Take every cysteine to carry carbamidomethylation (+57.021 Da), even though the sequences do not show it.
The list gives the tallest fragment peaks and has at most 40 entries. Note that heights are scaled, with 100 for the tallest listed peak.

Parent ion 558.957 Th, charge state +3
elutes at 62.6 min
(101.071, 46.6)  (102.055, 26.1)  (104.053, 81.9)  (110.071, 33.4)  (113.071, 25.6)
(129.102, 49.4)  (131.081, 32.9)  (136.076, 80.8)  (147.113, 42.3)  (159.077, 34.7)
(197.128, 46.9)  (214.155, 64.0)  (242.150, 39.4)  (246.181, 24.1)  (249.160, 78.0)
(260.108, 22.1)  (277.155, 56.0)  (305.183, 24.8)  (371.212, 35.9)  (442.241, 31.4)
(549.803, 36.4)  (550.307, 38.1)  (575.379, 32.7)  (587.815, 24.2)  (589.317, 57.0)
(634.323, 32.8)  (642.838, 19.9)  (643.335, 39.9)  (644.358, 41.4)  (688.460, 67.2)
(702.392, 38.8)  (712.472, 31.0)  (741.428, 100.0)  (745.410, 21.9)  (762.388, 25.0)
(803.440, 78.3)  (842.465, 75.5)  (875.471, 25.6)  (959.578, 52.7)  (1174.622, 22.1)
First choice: QLMQSGGGLTIFHGTK 0.99
PTMs: none; Molecular formula: C73H119N21O22S; Monoisotopic mass: 1673.8559 Da; Stretches of unproven order: Q1-L2, M3-Q4, S5-L9, I11-F12, G14-T15
Peak identities:
147.11  y1
305.18  y3
442.24  y4
702.39  y6
803.44  y7
1174.62  y12
587.82  y12++
242.15  b2
129.10  y1-H2O
642.84  y13-H2O++
643.34  y13-NH3++
101.07  a1
214.16  a2
104.05  imm M
110.07  imm H

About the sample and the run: The protease used was trypsin. Peptides were fragmented with HCD and the spectra were recorded on Orbitrap Exploris 480.